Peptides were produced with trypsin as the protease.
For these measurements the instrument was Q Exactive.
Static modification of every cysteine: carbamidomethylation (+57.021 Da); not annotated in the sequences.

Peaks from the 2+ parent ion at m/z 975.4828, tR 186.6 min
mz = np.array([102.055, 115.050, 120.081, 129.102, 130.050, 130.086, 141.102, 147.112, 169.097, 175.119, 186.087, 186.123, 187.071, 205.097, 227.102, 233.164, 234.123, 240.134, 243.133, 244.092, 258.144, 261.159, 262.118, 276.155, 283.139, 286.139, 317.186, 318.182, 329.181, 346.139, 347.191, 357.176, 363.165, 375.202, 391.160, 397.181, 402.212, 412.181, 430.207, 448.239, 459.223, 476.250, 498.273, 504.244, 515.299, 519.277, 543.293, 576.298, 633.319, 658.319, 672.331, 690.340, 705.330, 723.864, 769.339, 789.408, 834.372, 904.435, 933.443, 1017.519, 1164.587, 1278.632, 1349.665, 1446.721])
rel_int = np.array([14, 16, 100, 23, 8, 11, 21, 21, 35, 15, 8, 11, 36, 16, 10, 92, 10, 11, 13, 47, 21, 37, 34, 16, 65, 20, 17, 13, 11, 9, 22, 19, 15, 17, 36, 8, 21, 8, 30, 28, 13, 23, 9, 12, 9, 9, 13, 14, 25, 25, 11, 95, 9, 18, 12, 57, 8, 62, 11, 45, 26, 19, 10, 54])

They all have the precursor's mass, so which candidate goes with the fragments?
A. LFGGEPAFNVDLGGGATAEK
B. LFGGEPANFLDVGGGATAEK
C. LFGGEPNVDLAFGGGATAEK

The answer is LFGGEPANFLDVGGGATAEK, option B. Matched b and y ion counts: 19 for A, 22 for B and 15 for C.

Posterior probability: 0.99
Labelled peaks: 120.081 Imm-F; 690.340 y(8); 233.164 a(2); 283.139 internal-PAN; 904.435 y(10); 789.408 y(9); 1446.721 y(15); 244.092 internal-GGE; 1017.519 y(11); 261.159 b(2); 391.160 internal-FGGE; 187.071 internal-GE; 169.097 internal-PA; 262.118 internal-NF; 430.207 internal-PANF; 448.239 y(4); 1164.587 y(12); 633.319 y(7); 658.319 internal-PANFLD; 129.102 y(1)-18; 476.250 a(5); 347.191 y(3); 141.102 internal-PA-28; 258.144 y(2)-18; 147.112 y(1); 1278.632 y(13); 723.864 y(15)(2+); 375.202 b(4); 115.050 internal-GG; 205.097 internal-FG; 276.155 y(2); 102.055 Imm-E; 576.298 y(6); 318.182 b(3); 543.293 internal-PANFL; 504.244 b(5); 933.443 b(9); 329.181 y(3)-18; 672.331 b(7); 130.086 y(1)-17; 234.123 internal-NF-28; 1349.665 y(14); 227.102 internal-EP; 519.277 y(5); 412.181 internal-EPAN; 186.087 internal-AN